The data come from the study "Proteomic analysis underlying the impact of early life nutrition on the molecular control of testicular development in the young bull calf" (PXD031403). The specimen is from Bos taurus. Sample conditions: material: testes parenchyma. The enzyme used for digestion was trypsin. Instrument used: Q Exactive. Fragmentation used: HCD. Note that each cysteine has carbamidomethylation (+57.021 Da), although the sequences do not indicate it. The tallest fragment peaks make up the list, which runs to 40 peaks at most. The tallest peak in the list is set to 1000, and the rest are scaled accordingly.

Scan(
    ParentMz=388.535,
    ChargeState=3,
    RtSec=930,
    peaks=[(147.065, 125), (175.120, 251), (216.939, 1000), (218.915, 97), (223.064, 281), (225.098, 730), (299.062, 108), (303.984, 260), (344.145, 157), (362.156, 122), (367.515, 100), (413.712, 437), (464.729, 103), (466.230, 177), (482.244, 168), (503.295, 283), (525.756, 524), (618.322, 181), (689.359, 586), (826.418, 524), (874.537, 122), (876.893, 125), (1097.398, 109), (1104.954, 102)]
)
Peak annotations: 175.120 = y1, 503.295 = y4, 618.322 = y5, 689.359 = y6, 826.418 = y7, 413.712 = y7 2+, 482.244 = y8 2+, 525.756 = y9 2+, 225.098 = int SH, 344.145 = int SHH-H2O, 362.156 = int SHH
Candidate: ISHHADNTLR
Match probability: 99%
Modifications: none
Cleavages seen: 7 of 9
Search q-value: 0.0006
From protein: A disintegrin and metalloproteinase with thrombospondin motifs 7 (ADAMTS7, F1N2M2)
Location: 306-315
Precursor neutral mass: 1162.583 Da
Order taken from the database: N7-L9